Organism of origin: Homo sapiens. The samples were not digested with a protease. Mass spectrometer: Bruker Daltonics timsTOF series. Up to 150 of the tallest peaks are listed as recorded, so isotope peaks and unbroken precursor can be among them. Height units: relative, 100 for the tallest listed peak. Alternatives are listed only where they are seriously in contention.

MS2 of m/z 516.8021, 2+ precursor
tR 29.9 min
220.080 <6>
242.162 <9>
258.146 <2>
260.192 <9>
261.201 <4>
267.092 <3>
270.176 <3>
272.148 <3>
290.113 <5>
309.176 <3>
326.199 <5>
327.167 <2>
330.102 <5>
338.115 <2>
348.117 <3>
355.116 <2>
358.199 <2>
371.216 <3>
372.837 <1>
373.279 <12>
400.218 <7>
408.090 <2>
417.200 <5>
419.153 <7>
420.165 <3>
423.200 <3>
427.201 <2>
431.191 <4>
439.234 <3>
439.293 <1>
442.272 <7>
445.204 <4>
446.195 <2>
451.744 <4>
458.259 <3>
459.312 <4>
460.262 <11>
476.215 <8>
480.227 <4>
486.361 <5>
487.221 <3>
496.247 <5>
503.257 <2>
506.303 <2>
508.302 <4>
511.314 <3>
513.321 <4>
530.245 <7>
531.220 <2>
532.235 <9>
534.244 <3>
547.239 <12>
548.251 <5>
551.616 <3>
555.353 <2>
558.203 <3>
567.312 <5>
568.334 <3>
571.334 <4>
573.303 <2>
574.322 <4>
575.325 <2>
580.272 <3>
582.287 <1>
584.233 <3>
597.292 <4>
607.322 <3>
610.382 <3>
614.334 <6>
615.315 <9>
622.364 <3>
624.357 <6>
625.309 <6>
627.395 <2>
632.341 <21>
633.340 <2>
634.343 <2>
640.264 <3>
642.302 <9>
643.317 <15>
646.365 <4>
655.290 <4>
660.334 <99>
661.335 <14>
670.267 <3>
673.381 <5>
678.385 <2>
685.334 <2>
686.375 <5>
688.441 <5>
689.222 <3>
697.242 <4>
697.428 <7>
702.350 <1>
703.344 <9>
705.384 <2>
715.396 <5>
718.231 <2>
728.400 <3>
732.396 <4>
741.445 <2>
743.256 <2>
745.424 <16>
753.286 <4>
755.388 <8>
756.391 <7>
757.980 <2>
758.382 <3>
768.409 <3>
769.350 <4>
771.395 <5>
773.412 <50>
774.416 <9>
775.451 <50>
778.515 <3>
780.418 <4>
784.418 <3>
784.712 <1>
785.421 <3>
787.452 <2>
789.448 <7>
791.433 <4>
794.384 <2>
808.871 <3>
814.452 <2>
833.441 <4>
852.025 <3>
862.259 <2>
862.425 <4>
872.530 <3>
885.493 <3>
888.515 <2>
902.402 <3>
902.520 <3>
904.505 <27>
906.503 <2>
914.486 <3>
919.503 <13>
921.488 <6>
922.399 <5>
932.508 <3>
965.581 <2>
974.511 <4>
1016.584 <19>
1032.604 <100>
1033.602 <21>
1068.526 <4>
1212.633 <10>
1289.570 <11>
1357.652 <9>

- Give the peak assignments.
  260.192 y(2); 373.279 y(3); 486.361 y(4); 688.441 y(6); 775.451 y(7); 904.505 y(8); 258.146 b(2); 476.215 b(4); 547.239 b(5); 660.334 b(6); 773.412 b(7); 327.167 b(3)-H2O; 642.302 b(6)-H2O; 643.317 b(6)-NH3; 755.388 b(7)-H2O; 632.341 a(6); 745.424 a(7); 508.302 p-NH3++; 1032.604 p; 290.113 SMA internal; 348.117 ESM internal; 419.153 ESMA internal; 548.251 b(5) 13C; 633.340 a(6) 13C; 634.343 a(6) 13C2; 661.335 b(6) 13C; 756.391 b(7)-H2O 13C; 774.416 b(7) 13C; 1033.602 p 13C

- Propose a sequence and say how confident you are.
  KESMAIIKL
Probability: 99%
Alternative assignments: none close